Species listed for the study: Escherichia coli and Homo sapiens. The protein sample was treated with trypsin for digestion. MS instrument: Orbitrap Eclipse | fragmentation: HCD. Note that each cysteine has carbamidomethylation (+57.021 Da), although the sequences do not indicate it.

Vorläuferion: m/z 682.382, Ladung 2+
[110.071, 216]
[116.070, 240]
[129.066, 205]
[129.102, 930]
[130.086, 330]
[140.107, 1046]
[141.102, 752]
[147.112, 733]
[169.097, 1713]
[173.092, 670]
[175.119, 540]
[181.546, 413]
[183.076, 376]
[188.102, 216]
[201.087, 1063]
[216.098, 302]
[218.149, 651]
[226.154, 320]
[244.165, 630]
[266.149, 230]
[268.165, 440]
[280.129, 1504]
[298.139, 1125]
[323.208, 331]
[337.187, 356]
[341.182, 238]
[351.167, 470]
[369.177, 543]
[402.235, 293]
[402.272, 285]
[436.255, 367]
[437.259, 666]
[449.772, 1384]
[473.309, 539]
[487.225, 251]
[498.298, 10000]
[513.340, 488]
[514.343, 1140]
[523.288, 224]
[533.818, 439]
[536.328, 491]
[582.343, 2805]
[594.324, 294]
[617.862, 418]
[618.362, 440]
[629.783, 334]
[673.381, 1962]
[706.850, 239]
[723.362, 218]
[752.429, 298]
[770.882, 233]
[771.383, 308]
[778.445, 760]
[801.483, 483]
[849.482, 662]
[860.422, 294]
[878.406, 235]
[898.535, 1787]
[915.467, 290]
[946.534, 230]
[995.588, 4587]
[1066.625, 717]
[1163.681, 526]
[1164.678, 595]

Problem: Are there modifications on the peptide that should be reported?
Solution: Yes. What should be reported: propionylation on K11.

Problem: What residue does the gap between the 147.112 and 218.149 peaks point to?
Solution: A difference of 71.037 is observed; it matches alanine (A), residue mass 71.037.

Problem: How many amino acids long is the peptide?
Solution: 13 residues in total.

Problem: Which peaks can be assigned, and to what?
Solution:
129.102	y1-H2O
130.086	y1-NH3
141.102	int. AP-CO
147.112	y1
169.097	int. AP
173.092	a2
183.076	b2-H2O
201.087	b2
218.149	y2
226.154	int. PK
266.149	int. PAP
280.129	b3-H2O
298.139	b3
323.208	int. PPK
337.187	b7-H2O²⁺
341.182	a4
351.167	b4-H2O
369.177	b4
402.272	y3
449.772	y8²⁺
473.309	y4
498.298	y9²⁺
523.288	int. PPKAE
533.818	y10²⁺
582.343	y11²⁺
594.324	int. PPKAEA
617.862	y12²⁺
618.362	y12²⁺+i
673.381	y6
801.483	y7
898.535	y8
995.588	y9
1066.625	y10
1163.681	y11
1164.678	y11+i

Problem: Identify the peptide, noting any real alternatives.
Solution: EAPAPPKAEAK(+56.03)AK
Conf.: very likely

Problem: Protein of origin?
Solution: Large ribosomal subunit protein uL23 (RPL23A, P62750, Homo sapiens), residues 8 to 20.